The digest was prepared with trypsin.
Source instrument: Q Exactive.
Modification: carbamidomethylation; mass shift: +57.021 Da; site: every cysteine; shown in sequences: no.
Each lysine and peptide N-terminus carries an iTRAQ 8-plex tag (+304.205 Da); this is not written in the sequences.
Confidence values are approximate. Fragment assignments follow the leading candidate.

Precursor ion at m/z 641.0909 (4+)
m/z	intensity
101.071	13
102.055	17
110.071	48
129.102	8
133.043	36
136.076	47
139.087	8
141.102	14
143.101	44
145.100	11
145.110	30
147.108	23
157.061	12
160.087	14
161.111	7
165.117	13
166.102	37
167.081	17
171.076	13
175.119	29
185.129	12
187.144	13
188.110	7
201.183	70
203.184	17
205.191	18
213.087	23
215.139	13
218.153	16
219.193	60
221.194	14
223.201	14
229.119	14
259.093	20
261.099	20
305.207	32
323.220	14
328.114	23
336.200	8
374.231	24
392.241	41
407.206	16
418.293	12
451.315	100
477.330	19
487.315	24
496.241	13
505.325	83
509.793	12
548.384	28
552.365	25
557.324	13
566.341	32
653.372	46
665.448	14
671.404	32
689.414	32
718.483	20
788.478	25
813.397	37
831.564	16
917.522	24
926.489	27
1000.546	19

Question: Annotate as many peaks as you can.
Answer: 451.315 (y1) | 566.341 (y2) | 653.372 (y3) | 813.397 (y4) | 407.206 (y4²⁺) | 926.489 (y5) | 392.241 (b1) | 505.325 (b2) | 689.414 (b4) | 788.478 (b5) | 917.522 (b6) | 487.315 (b2-H2O) | 671.404 (b4-H2O) | 1000.546 (b7-H2O) | 477.330 (a2) | 102.055 (Imm-E) | 133.043 (Imm-C(cam))

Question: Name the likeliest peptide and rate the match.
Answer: SLPSVETLGCTSVICSDK
Match probability: 99%

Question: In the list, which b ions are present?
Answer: b1, b2, b4, b5 and b6.

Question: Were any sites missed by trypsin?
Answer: No site was missed.

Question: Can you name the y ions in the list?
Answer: y1, y2, y3, y4 and y5.